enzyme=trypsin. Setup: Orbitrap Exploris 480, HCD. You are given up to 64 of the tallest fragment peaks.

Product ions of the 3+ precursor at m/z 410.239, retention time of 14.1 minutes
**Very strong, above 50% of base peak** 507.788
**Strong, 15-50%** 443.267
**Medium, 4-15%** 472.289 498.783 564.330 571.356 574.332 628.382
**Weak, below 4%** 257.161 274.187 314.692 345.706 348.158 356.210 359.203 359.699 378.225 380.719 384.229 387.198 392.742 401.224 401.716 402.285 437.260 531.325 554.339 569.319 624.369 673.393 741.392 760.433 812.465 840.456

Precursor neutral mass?
Multiplying (m/z − 1.00728) by 3 gives a neutral mass of 1227.695 Da.

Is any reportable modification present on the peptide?
None.

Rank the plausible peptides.
  TIETRPGSIVR 0.99

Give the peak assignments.
274.187 → y2
531.325 → y5
628.382 → y6
314.692 → y6++
392.742 → y7++
443.267 → y8++
507.788 → y9++
564.330 → y10++
257.161 → y2-NH3
384.229 → y7-NH3++
498.783 → y9-H2O++
387.198 → internal ETR

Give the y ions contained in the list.
y2, y5, y6, y7, y8, y9 and y10.

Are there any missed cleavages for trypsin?
Count: 0.

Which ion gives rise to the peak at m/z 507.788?
m/z 507.788 is assigned as y9++, that is, the last 9 residues (ETRPGSIVR), charge 2+.